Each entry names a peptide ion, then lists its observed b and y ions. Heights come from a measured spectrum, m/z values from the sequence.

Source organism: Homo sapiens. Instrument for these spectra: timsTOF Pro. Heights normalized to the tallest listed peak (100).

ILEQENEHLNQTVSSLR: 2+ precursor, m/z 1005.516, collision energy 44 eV
462.267; 92% y4
613.319; 82% b5
662.383; 100% y6
790.442; 66% y7
856.405; 87% b7
904.485; 92% y8
993.464; 47% b8
1397.713; 51% y12

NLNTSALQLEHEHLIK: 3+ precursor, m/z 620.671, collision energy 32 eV
342.177; 79% b3
373.281; 34% y3
510.340; 15% y4
601.294; 28% b6
665.878; 56% y11(2+)
709.394; 54% y12(2+)
714.378; 42% b7
759.917; 54% y13(2+)
776.441; 52% y6
816.939; 100% y14(2+)
905.484; 11% y7
1146.627; 33% y9

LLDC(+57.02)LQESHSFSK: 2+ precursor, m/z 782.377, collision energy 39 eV
381.213; 77% y3
468.245; 68% y4
502.233; 97% b4
605.304; 46% y5
615.317; 17% b5
692.336; 100% y6
743.376; 50% b6
821.379; 69% y7
949.437; 28% y8
1062.521; 74% y9
1096.509; 68% b9
1222.552; 74% y10
1337.579; 41% y11

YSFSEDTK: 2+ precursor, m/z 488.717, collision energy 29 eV
248.160; 41% y2
492.230; 32% y4
579.262; 26% y5
726.330; 43% y6
813.362; 100% y7

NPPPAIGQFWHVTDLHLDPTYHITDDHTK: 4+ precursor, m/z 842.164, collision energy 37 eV
309.156; 62% b3
385.219; 56% y3
483.736; 72% y8(2+)
500.246; 52% y4
565.267; 100% y9(2+)
590.330; 72% b6
615.273; 16% y5
664.318; 62% y11(2+)
716.321; 88% y6
829.405; 43% y7
903.444; 48% y15(2+)
922.478; 88% b9
966.464; 41% y8
1119.061; 51% b20(2+)
1327.628; 48% y11
1442.655; 31% y12

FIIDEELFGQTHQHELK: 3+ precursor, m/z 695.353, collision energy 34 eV
260.197; 48% y2
396.212; 100% y6(2+)
526.298; 48% y4
618.313; 44% b5
654.357; 43% y5
669.352; 65% y11(2+)
791.416; 81% y6
798.394; 82% y13(2+)
855.908; 95% y14(2+)
860.440; 26% b7
892.464; 39% y7
912.450; 58% y15(2+)
912.931; 56% b15(2+)
1077.544; 34% y9
1224.612; 15% y10
1337.696; 25% y11

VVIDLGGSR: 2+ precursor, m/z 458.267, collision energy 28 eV
262.151; 37% y2
319.172; 11% y3
376.194; 37% y4
427.255; 31% b4
489.278; 59% y5
604.305; 84% y6
717.389; 100% y7
816.457; 16% y8

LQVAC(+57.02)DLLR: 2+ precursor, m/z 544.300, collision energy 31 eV
288.203; 45% y2
341.218; 52% b3
401.287; 92% y3
516.314; 48% y4
676.345; 32% y5
687.313; 11% b6
747.382; 89% y6
846.450; 100% y7
974.509; 30% y8